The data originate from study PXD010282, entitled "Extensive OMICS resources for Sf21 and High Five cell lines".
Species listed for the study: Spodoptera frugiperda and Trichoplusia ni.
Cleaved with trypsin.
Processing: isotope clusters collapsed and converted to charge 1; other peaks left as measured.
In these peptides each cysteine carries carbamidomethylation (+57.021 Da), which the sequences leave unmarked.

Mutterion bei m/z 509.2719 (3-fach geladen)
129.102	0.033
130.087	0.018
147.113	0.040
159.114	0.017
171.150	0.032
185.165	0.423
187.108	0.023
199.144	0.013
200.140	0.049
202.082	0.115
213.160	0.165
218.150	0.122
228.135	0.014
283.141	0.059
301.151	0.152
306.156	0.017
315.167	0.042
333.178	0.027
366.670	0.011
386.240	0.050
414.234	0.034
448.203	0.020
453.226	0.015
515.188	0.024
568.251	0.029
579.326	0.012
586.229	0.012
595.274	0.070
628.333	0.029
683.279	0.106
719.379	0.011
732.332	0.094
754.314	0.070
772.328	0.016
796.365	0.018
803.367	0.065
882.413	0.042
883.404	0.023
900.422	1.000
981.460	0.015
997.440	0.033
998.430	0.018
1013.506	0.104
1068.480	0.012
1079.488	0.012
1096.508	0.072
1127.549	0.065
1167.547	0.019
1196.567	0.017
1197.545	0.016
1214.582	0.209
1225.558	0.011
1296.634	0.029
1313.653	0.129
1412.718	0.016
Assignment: LVVSNLPAHFDDAK (confidence 99%)
Modified residues: none
Error: +0.1 ppm
Intensity explained: 90%
Bonds covered: 13 of 13
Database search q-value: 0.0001
From protein: RNA-binding protein 28 (LOC113500134, A0A7E5W7H9)
Organism: Trichoplusia ni
Annotated peaks:
ion	m/z
y1-H2O	129.10
y1-NH3	130.09
y1	147.11
internal VS-CO	159.11
internal VV-CO	171.15
a2	185.17
internal VS	187.11
internal VV	199.14
y2-H2O	200.14
internal SN	202.08
b2	213.16
y2	218.15
internal NL	228.14
internal VSN-H2O	283.14
internal VSN	301.15
internal PAH	306.16
y3-H2O	315.17
y3	333.18
y6(2+)	366.67
internal VSNL	414.23
y4	448.20
internal PAHF	453.23
internal HFDD	515.19
internal PAHFD	568.25
y5	595.27
internal PAHFDD	683.28
y6	732.33
y7	803.37
y8-H2O	882.41
y8-NH3	883.40
y8	900.42
y9	1013.51
y10	1127.55
y11-H2O	1196.57
y11-NH3	1197.55
y11	1214.58
y12-NH3	1296.63
y12	1313.65
y13	1412.72